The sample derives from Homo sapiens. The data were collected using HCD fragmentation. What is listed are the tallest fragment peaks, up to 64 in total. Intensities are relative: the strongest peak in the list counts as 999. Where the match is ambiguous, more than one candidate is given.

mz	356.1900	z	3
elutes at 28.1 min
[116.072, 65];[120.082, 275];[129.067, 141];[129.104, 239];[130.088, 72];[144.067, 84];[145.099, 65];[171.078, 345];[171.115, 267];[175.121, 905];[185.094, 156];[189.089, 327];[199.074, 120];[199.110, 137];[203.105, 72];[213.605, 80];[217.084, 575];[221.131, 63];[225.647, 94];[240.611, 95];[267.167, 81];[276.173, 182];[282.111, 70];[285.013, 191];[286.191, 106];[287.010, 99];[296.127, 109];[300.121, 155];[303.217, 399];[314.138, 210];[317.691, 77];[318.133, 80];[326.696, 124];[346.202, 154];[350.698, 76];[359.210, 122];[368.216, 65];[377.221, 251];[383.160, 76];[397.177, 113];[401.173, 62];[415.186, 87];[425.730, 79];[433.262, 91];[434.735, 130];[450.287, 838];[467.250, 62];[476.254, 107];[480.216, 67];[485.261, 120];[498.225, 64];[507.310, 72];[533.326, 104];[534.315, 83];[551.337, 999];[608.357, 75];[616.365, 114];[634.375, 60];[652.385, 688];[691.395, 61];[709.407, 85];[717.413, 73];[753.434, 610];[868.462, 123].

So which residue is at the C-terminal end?
R (arginine).

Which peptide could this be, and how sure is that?
PTDTTTFKR, near certain

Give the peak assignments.
- 120.082: Imm-F
- 171.115: a2
- 175.121: y1
- 185.094: int TT-18
- 189.089: int TD-28
- 199.074: int TD-18
- 199.110: b2
- 203.105: int TT
- 217.084: int TD
- 225.647: y3(2+)
- 267.167: y4-18(2+)
- 276.173: y4(2+)
- 286.191: y2-17
- 296.127: b3-18
- 300.121: int TDT-18
- 303.217: y2
- 314.138: b3
- 317.691: y5-18(2+)
- 318.133: int TDT
- 326.696: y5(2+)
- 368.216: y6-18(2+)
- 377.221: y6(2+)
- 397.177: b4-18
- 415.186: b4
- 425.730: y7-18(2+)
- 433.262: y3-17
- 434.735: y7(2+)
- 450.287: y3
- 476.254: y8-18(2+)
- 485.261: y8(2+)
- 498.225: b5-18
- 533.326: y4-18
- 534.315: y4-17
- 551.337: y4
- 634.375: y5-18
- 652.385: y5
- 753.434: y6
- 868.462: y7

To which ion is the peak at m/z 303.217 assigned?
The annotation at m/z 303.217 is y2, which stands for the last 2 residues (KR), charge 1+.

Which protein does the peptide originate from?
Renin (REN, P00797), residues 25 to 33.

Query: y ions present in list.
y1, y2, y3, y4, y5, y6, y7 and y8.

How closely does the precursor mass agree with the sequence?
A theoretical m/z of 356.1891 puts the error at +2.5 ppm.